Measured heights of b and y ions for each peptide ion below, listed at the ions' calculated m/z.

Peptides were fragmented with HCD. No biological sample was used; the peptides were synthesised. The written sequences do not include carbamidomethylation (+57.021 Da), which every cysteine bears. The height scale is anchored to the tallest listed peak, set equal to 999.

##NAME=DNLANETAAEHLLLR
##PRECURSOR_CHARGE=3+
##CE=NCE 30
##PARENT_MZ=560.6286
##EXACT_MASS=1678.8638
    175.119 ... 119 (y1)
    230.077 ... 999 (b2)
    288.203 ... 76 (y2)
    326.219 ... 56 (y5^2)
    343.161 ... 251 (b3)
    390.740 ... 17 (y6^2)
    401.287 ... 123 (y3)
    414.198 ... 43 (b4)
    426.259 ... 95 (y7^2)
    461.777 ... 132 (y8^2)
    512.301 ... 371 (y9^2)
    514.371 ... 121 (y4)
    576.822 ... 204 (y10^2)
    633.844 ... 640 (y11^2)
    640.299 ... 16 (b12^2)
    651.430 ... 227 (y5)
    669.362 ... 775 (y12^2)
    725.904 ... 208 (y13^2)
    780.473 ... 184 (y6)
    851.510 ... 284 (y7)
    922.547 ... 262 (y8)
    1023.595 ... 212 (y9)
    1152.637 ... 50 (y10)
    1266.680 ... 7 (y11)

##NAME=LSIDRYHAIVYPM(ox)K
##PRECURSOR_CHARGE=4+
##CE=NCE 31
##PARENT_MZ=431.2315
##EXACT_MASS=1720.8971
    147.113 ... 273 (y1)
    201.123 ... 122 (b2)
    277.636 ... 30 (y4^2)
    294.148 ... 116 (y2)
    391.201 ... 881 (y3)
    429.234 ... 350 (b4)
    431.897 ... 161 (y10^3)
    443.233 ... 383 (b7^2)
    478.751 ... 999 (b8^2)
    507.934 ... 51 (y12^3)
    535.293 ... 298 (b9^2)
    536.945 ... 363 (y13^3)
    554.264 ... 200 (y4)
    584.827 ... 139 (b10^2)
    585.336 ... 61 (b5)
    647.342 ... 39 (y10^2)
    653.333 ... 155 (y5)
    704.856 ... 56 (y11^2)
    766.417 ... 60 (y6)
    837.454 ... 43 (y7)
    956.495 ... 86 (b8)

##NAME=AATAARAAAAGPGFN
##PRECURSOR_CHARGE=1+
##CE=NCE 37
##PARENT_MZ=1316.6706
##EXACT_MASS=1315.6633
    143.081 ... 514 (b2)
    244.129 ... 999 (b3)
    315.166 ... 820 (b4)
    386.203 ... 904 (b5)
    434.203 ... 685 (y4)
    491.225 ... 480 (y5)
    542.305 ... 697 (b6)